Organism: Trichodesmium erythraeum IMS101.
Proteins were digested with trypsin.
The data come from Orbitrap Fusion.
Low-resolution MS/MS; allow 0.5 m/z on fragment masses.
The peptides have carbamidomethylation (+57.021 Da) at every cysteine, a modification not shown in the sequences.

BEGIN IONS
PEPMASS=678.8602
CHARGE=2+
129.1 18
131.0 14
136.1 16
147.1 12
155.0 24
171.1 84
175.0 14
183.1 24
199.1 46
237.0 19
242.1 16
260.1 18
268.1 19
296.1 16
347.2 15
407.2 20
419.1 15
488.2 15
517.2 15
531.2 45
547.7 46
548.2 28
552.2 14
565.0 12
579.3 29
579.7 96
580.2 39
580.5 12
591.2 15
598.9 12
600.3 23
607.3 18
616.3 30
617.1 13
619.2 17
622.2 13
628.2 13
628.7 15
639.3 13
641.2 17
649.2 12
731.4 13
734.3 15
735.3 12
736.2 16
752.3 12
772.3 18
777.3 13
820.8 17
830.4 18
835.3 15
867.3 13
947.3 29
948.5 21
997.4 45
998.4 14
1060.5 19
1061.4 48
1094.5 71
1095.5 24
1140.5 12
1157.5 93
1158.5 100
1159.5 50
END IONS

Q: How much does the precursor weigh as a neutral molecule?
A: In daltons, 1355.706, from (m/z − 1.00728) × 2.

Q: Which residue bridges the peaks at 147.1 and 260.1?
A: Between the peaks lies a gap of 113.0, matching leucine or isoleucine (L/I), for which the residue mass is 113.1.

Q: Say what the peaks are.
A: {"147.1": "y1", "260.1": "y2", "407.2": "y3", "607.3": "y5", "736.2": "y6", "1061.4": "y9", "531.2": "y9++", "1158.5": "y10", "579.7": "y10++", "199.1": "b2", "296.1": "b3", "129.1": "y1-H2O", "242.1": "y2-H2O", "947.3": "y8-NH3", "1140.5": "y10-H2O", "171.1": "a2", "268.1": "a3", "948.5": "y8-NH3 isotope", "1159.5": "y10 isotope"}

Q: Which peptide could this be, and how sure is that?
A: TPPPDLESLM[Oxidation]LK, 0.99

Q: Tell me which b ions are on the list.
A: b2 and b3.

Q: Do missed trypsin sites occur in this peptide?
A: There are none.

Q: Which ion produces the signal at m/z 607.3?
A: Assignment for m/z 607.3: y5, i.e. the last 5 residues (SLMLK), charge 1+.